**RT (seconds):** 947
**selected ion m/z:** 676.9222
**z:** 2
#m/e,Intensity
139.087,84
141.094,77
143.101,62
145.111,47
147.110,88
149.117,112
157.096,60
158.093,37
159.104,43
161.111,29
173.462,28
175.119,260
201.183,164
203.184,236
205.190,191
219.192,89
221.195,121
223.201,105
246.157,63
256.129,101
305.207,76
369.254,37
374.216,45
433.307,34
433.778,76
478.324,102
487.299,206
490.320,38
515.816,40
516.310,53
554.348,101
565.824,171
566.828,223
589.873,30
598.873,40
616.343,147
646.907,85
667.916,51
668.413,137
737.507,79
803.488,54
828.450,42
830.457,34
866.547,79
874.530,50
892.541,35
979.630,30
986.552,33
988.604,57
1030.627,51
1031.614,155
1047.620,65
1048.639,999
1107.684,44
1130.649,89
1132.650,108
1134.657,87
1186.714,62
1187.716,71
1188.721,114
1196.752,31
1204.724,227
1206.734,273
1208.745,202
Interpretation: [+304.2054]-K[+304.2054]ELGAAR
Probability: 0.95
Also possible: nothing close
Mods: an iTRAQ 8-plex tag on the N-terminus and an iTRAQ 8-plex tag on K1
Molecular formula: C45[13C]14H105N17[15N]2O16
Calculated monoisotopic mass: 1351.8397 Da
Matched intensity: 19%
Precursor neutral mass: 1351.830 Da
Residues whose order the peaks leave open: G4-A5
Labelled peaks: 158.093 y1-17 | 175.119 y1 | 246.157 y2 | 374.216 y4 | 487.299 y5 | 554.348 b5^2+ | 589.873 b6^2+ | 616.343 y6 | 667.916 precursor-18^2+ | 668.413 precursor-17^2+ | 737.507 b1 | 866.547 b2 | 979.630 b3 | 1107.684 b5

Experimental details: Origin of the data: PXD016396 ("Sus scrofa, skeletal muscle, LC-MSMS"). Species: Sus scrofa domesticus. Recorded for this sample: run type: fraction series; strain: Duroc x Landrace x Large White crossbred; material: longissimus dorsi skeletal muscle; multiplexed diets: control (1.31% lysine), lysine deficiency (0.83% lysine), lysine rescue, pooled reference; fraction: 12. The protein sample was treated with trypsin for digestion. Measured on Orbitrap Fusion (HCD).